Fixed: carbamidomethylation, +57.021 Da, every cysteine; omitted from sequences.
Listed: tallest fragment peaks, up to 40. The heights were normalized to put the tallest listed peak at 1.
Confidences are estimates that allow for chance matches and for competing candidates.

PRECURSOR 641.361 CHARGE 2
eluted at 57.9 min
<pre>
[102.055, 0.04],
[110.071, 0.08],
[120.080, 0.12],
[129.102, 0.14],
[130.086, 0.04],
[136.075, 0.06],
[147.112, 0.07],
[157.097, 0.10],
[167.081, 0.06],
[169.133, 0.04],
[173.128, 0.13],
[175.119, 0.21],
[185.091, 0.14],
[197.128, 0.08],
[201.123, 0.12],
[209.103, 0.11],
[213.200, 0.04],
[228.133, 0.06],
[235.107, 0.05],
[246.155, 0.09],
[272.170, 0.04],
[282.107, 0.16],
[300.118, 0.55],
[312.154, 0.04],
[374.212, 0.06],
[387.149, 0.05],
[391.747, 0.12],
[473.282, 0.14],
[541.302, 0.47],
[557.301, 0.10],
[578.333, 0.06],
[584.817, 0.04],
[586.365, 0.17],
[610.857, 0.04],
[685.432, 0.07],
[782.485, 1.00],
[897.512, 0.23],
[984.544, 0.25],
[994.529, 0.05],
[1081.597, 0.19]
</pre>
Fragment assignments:
175.119: y1+
246.155: y2+
374.212: y3+
473.282: y4+
586.365: y5+
685.432: y6+
782.485: y7+
391.747: y7++
897.512: y8+
984.544: y9+
1081.597: y10+
541.302: y10++
584.817: y11++
201.123: b2+
173.128: a2+
157.097: internal SP-CO
167.081: internal SP-H2O
169.133: internal PV-CO
185.091: internal SP
197.128: internal PV
228.133: internal VQ
282.107: internal PSD-H2O
300.118: internal PSD
312.154: internal DPV
387.149: internal SPSD
Proposed peptide: LSPSDPVIVQAR (99%)
Modifications: none
Elemental formula: C56H96N16O18
Bonds covered: 11 of 11
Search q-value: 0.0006
Observed mass: 1280.707 Da
Order not fixed by the main ion series: none

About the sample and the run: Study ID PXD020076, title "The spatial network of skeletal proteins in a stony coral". Sample from Stylophora pistillata. Experimental condition: material: skeleton (cleaned skeletal powder); treatment: BS3 cross-linking; extract: EDTA-insoluble skeletal organic matrix. The protease here was trypsin. The data come from Q Exactive HF.